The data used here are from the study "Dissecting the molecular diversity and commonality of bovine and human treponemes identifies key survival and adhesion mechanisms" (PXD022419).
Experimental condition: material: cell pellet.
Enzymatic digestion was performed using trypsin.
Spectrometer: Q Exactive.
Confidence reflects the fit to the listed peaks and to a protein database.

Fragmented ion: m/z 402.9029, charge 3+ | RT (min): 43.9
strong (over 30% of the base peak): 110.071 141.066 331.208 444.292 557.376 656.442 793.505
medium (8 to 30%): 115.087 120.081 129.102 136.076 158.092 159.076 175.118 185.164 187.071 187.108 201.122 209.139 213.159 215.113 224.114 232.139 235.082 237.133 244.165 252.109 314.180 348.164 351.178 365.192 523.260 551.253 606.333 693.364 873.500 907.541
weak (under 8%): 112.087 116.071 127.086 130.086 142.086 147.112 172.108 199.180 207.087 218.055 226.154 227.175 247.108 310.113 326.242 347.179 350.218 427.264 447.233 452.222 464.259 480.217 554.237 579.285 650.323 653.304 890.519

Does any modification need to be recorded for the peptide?
No, nothing to report.

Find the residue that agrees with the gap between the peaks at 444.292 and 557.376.
Peak-to-peak difference 113.084; matches leucine or isoleucine (L/I), residue mass 113.084.

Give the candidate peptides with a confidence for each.
ADINHVILVGR [99%]

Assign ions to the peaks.
110.071: immonium H, 112.087: immonium R-NH3, 158.092: y1-NH3, 159.076: a2, 175.118: y1, 185.164: int VI-CO, 187.071: b2, 199.180: int IL-CO, 209.139: int HV-CO, 213.159: int VI, 215.113: y2-NH3, 224.114: int NH-CO, 227.175: int IL, 232.139: y2, 237.133: int HV, 252.109: int NH, 314.180: y3-NH3, 326.242: int VIL, 331.208: y3, 350.218: int HVI, 351.178: int NHV, 365.192: int INH, 427.264: y4-NH3, 444.292: y4, 464.259: int INHV, 480.217: int DINH, 523.260: a5, 551.253: b5, 557.376: y5, 650.323: b6, 656.442: y6, 793.505: y7, 890.519: y8-NH3, 907.541: y8

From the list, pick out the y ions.
y1, y2, y3, y4, y5, y6, y7 and y8.

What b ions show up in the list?
b2, b5 and b6.

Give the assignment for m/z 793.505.
At m/z 793.505: y7, corresponding to the last 7 residues (HVILVGR), charge 1+.

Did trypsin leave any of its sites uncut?
Zero missed sites.